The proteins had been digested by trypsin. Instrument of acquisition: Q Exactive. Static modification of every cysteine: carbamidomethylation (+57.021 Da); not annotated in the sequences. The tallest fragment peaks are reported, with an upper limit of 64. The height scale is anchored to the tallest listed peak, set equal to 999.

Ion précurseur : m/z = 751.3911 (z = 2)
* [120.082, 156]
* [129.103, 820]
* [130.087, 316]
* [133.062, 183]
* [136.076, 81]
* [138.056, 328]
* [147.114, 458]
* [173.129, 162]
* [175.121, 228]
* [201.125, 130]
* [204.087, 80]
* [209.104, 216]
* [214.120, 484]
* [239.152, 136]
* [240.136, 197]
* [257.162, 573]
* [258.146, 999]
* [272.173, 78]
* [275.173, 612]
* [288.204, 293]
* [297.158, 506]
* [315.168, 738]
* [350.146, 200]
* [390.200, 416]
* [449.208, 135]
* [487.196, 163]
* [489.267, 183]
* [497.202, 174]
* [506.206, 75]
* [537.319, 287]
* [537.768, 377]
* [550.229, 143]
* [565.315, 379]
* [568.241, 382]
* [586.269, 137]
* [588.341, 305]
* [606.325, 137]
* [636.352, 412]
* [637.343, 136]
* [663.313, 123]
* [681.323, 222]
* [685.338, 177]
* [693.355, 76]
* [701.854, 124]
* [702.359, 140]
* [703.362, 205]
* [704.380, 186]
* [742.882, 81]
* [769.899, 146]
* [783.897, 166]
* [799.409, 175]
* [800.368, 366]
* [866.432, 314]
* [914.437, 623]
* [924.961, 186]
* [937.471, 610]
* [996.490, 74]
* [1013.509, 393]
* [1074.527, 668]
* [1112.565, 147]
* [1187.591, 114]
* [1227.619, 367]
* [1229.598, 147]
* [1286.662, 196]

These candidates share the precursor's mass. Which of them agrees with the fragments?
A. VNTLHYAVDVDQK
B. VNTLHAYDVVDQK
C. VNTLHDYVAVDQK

Answer: B
b and y ions matched: 17 for A, 21 for B and 15 for C.

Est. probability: 99%
Fragment matches: [(129.103, "y1-H2O"), (130.087, "y1-NH3"), (136.076, "immonium Y"), (147.114, "y1"), (209.104, "int. HA"), (214.120, "b2"), (257.162, "y2-H2O"), (258.146, "y2-NH3"), (275.173, "y2"), (297.158, "b3-H2O"), (315.168, "b3"), (390.200, "y3"), (449.208, "b8-NH3 2+"), (487.196, "int. HAYD"), (489.267, "y4"), (537.319, "a5"), (537.768, "y9 2+"), (565.315, "b5"), (588.341, "y5"), (636.352, "b6"), (693.355, "y12-NH3 2+"), (701.854, "y12 2+"), (702.359, "y12 2+ isotope"), (703.362, "y6"), (742.882, "precursor-NH3 2+"), (799.409, "b7"), (866.432, "y7"), (914.437, "b8"), (937.471, "y8"), (996.490, "b9-NH3"), (1013.509, "b9"), (1074.527, "y9"), (1112.565, "b10"), (1187.591, "y10"), (1227.619, "b11")]